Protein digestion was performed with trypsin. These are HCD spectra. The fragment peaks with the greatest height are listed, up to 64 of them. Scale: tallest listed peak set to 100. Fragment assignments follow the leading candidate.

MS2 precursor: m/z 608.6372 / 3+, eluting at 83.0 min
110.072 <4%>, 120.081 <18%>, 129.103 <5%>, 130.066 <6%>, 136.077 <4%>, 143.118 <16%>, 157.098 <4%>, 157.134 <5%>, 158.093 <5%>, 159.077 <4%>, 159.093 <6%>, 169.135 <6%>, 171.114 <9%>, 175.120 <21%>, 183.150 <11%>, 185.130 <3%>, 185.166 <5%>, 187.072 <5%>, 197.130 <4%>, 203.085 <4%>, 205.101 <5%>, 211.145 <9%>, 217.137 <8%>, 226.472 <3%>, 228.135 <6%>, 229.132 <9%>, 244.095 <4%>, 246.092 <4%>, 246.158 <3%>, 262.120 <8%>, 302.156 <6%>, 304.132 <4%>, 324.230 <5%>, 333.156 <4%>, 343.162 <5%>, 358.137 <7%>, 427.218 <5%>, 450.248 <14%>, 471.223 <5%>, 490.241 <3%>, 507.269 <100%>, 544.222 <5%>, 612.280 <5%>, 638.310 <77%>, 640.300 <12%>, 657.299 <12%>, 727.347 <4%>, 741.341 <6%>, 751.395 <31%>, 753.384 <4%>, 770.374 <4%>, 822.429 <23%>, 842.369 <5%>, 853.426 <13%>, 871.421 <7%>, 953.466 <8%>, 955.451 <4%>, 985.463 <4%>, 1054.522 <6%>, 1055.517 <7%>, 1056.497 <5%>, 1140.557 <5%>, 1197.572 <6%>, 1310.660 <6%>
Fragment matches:
* 175.120 = y1 +R
* 246.158 = y2 +A
* 450.248 = y4 +GF
* 507.269 = y5 +G
* 638.310 = y6 +M
* 751.395 = y7 +L
* 822.429 = y8 +A
* 953.466 = y9 +M
* 1054.522 = y10 +T
* 228.135 = b2 +LN
* 343.162 = b3 +D
* 471.223 = b4 +Q
* 657.299 = b5 +W
* 158.093 = y1-NH3
* 229.132 = y2-NH3
* 490.241 = y5-NH3
* 853.426 = b7-H2O
* 157.134 = int AL-CO
* 185.130 = int AL
* 203.085 = int MA
* 244.095 = int DQ
* 246.092 = int MGG
* 262.120 = int GGF
* 302.156 = int LMG
* 304.132 = int TMA
* 333.156 = int GGFA
* 358.137 = int NDQ
* 120.081 = imm. F
* 159.093 = imm. W
* 1055.517 = y10 13C
Best candidate: LNDQWLTMALMGGFAR
How sure: 0.99
Modified residues: none
Chemical formula: C81H126N22O22S2
Explained intensity: 68%
Backbone bonds with an ion: 13 of 15
Precursor neutral mass: 1822.890 Da
Residues whose order the peaks leave open: L1-N2, G13-F14